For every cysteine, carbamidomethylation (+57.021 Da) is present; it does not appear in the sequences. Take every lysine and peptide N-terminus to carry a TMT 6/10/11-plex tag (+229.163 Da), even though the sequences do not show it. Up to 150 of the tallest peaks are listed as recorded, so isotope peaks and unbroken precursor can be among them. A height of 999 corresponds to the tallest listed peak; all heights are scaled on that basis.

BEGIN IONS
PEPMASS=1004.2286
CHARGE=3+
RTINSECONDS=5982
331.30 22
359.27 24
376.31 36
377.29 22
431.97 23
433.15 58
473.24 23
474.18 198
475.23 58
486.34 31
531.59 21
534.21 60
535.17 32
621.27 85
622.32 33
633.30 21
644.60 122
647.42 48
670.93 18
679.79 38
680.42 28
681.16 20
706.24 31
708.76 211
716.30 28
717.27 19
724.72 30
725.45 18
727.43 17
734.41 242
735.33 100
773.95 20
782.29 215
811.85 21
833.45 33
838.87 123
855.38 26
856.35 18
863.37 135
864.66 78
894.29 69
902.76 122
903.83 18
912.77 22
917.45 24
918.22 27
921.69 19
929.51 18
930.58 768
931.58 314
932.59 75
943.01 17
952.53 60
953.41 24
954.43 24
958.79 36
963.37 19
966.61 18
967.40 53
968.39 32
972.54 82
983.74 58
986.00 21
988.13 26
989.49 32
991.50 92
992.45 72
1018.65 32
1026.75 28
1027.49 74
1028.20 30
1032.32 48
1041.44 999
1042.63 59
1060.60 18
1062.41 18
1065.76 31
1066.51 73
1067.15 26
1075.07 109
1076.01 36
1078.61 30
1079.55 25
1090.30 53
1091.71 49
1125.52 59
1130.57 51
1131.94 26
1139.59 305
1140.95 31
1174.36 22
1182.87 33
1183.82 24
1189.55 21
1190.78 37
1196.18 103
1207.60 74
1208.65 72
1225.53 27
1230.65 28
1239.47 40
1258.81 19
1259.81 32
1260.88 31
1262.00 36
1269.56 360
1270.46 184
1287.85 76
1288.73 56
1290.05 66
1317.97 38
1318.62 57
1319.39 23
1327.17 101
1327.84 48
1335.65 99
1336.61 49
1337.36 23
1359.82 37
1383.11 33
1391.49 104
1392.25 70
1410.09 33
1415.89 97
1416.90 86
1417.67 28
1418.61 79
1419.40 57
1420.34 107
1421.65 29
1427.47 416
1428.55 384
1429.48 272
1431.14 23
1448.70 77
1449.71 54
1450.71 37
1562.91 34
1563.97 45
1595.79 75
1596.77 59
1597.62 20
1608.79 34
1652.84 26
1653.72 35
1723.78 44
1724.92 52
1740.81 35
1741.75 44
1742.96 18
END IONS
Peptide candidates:
* EDFLEQSEQLFGAKPVSLTGK: 99%
Mods: only the fixed ones
Molecular formula: C128[13C]12H223N28[15N]3O41
Explained intensity: 53%
Peak identities: 1041.44 is b14++; 930.58 is y7; 1269.56 is y19++; 931.58 is y7 isotope; 1139.59 is y17++ or b16++; 734.41 is y5 or b4; 782.29 is y11++; 708.76 is y10++; 474.18 is b2; 863.37 is b5; 838.87 is y12++; 902.76 is y13++; 644.60 is y8++; 1075.07 is y16++; 1196.18 is y18++; 1327.17 is y20++; 1335.65 is b9; 1415.89 is y10; 991.50 is b6; 1416.90 is y10 isotope; 621.27 is b3; 1448.70 is b10; 1287.85 is y8; 1595.79 is b11; 1207.60 is b8; 992.45 is b6 isotope; 1596.77 is b11 isotope; 475.23 is b2 isotope; 1288.73 is y8 isotope; 1449.71 is b10 isotope; 1724.92 is b13 isotope; 1336.61 is b9 isotope; 647.42 is y4; 1723.78 is b13; 376.31 is y1; 1562.91 is y11; 833.45 is y6; 622.32 is b3 isotope; 1078.61 is b7; 1652.84 is b12; 1079.55 is b7 isotope; 1189.55 is b8-H2O

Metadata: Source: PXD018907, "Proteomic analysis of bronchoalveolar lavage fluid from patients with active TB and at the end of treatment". In terms of species, the sample is from Homo sapiens. Sample details: material: bronchoalveolar lavage fluid supernatant; mixed groups: active TB pretreatment and end of treatment in one TMT set; extract: albumin and IgG depleted, C18 StageTip fractionated peptides; fraction: fraction 8. Proteolysis: trypsin. Spectra from Orbitrap Fusion Lumos, fragmentation method CID. Low-resolution MS/MS; allow 0.5 m/z on fragment masses.